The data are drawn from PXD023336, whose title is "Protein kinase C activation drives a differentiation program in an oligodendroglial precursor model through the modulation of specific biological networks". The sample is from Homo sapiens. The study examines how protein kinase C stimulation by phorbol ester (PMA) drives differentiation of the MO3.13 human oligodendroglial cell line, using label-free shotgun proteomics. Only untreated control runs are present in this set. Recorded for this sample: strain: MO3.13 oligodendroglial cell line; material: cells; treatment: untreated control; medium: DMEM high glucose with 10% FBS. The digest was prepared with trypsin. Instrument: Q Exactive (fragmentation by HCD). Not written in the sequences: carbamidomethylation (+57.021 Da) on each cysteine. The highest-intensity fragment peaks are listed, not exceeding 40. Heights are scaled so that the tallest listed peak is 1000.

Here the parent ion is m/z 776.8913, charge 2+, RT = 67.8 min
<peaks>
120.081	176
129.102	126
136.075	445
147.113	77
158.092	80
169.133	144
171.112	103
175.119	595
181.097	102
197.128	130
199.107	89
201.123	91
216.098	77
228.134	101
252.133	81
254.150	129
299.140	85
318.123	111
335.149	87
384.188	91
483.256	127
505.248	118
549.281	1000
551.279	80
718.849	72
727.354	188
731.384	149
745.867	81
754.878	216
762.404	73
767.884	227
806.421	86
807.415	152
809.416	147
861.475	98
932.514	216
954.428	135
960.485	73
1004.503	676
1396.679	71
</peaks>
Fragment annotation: 158.092 y1-NH3 | 169.133 a2 | 171.112 PT-CO internal | 175.119 y1 | 181.097 PT-H2O internal | 197.128 b2 | 199.107 PT internal | 318.123 y2-NH3 | 335.149 y2 | 384.188 PTAN internal | 483.256 b5 | 549.281 y4 | 718.849 y13-NH3++ | 727.354 y13++ | 767.884 precursor-H2O++ | 954.428 y8-NH3 | 1004.503 b10
Peptide call: VPTANVSVVDLTCR + a sodium ion in place of a proton (+21.982 Da) (site open)
Confidence: 0.40